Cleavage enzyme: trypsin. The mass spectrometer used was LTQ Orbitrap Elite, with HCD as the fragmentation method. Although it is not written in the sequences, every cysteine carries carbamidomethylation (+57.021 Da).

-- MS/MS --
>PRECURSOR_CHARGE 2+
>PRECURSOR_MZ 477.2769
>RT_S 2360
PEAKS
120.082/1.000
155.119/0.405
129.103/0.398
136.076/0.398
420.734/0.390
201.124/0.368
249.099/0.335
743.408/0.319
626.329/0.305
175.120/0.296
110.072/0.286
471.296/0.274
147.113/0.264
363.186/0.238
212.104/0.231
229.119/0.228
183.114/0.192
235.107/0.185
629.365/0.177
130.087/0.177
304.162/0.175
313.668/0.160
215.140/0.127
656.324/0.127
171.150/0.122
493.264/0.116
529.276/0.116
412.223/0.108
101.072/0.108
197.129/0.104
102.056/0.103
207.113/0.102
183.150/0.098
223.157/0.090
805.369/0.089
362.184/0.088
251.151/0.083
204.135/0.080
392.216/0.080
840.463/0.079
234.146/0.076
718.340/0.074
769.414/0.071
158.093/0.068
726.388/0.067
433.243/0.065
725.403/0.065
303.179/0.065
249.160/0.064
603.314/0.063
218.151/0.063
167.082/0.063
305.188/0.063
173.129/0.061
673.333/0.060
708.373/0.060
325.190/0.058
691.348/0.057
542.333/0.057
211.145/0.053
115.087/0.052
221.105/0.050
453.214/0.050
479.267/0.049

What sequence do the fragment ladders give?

From precursor m/z 477.2769 and charge 2+, the neutral mass comes to 952.539 Da.

y-ion series, C-terminus onward, starting at 19.018 (water plus a proton):
y1 147.113: +128.095 = K
y? 471.296: +324.183 = a gap, left open
y? 542.333: +71.037 = A
y? 629.365: +87.032 = S
y? 743.408: +114.043 = N
y? 840.463: +97.055 = P
Gap between the last y ion and the whole peptide (MH+): 113.08 = L/I

Here is the b series, read from the N-terminus and starting from a proton (1.007):
b2 211.145: +210.138 = possibly L/I + P
b3 325.190: +114.045 = N
b4 412.223: +87.033 = S

What the steps support is LPNSA[gap 324.183]K; they leave the rest open. Read L as L or I.

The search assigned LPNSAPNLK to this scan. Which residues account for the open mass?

324.183: PNL, 324.180 by calculation
Total: 952.534 Da calculated, 952.539 Da from the precursor.

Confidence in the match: secure
Peak assignments: 147.113 (y1); 471.296 (y4); 542.333 (y5); 629.365 (y6); 743.408 (y7); 840.463 (y8); 420.734 (y8(2+)); 211.145 (b2); 325.190 (b3); 412.223 (b4); 129.103 (y1-H2O); 130.087 (y1-NH3); 725.403 (y7-H2O); 726.388 (y7-NH3); 183.150 (a2)